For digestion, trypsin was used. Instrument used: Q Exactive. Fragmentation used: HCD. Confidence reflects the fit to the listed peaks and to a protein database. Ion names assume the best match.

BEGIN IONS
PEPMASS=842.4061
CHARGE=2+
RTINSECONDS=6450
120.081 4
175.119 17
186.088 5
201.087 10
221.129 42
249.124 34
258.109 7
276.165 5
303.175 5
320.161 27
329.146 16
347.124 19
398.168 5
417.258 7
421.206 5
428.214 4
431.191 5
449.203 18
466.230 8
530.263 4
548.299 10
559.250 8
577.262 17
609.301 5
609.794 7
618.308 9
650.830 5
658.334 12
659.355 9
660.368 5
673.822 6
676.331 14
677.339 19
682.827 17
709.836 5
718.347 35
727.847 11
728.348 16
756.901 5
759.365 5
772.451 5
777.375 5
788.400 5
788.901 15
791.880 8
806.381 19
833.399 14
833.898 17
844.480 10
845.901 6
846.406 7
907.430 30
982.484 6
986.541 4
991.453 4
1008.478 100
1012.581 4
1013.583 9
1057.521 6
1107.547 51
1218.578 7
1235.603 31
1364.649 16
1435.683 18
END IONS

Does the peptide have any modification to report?
No, there is none to report.

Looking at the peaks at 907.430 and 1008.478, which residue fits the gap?
A gap of 101.048 fits threonine (T), residue mass 101.048.

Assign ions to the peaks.
175.119 [y1 +R], 417.258 [y3 +NK], 548.299 [y4 +M], 677.339 [y5 +E], 806.381 [y6 +E], 907.430 [y7 +T], 1008.478 [y8 +T], 1107.547 [y9 +V], 1235.603 [y10 +Q], 618.308 [y10^2], 1364.649 [y11 +E], 682.827 [y11^2], 1435.683 [y12 +A], 718.347 [y12^2], 791.880 [y13^2 +F], 249.124 [b2 +TF], 320.161 [b3 +A], 449.203 [b4 +E], 577.262 [b5 +Q], 676.331 [b6 +V], 777.375 [b7 +T], 991.453 [y8-NH3], 1218.578 [y10-NH3], 609.301 [y10-H2O^2], 609.794 [y10-NH3^2], 673.822 [y11-H2O^2], 709.836 [y12-NH3^2], 431.191 [b4-H2O], 559.250 [b5-H2O], 759.365 [b7-H2O], 221.129 [a2], 421.206 [a4], 833.399 [p-H2O^2], 833.898 [p-NH3^2], 201.087 [internal-AE], 258.109 [internal-EQ], 329.146 [internal-AEQ], 428.214 [internal-AEQV], 120.081 [immonium F]

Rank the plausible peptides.
* TFAEQVTTEEMNKR (confidence 99%)

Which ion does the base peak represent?
It is y8 at m/z 1008.478: the last 8 residues (TTEEMNKR), charge 1+.

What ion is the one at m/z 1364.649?
mz=1364.649; ion=y11; description=the last 11 residues (EQVTTEEMNKR), charge 1+

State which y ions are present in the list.
y1, y3, y4, y5, y6, y7, y8, y9, y10, y11, y12 and y13.

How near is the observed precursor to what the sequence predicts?
We calculate m/z 842.4040, so the error is +2.5 ppm.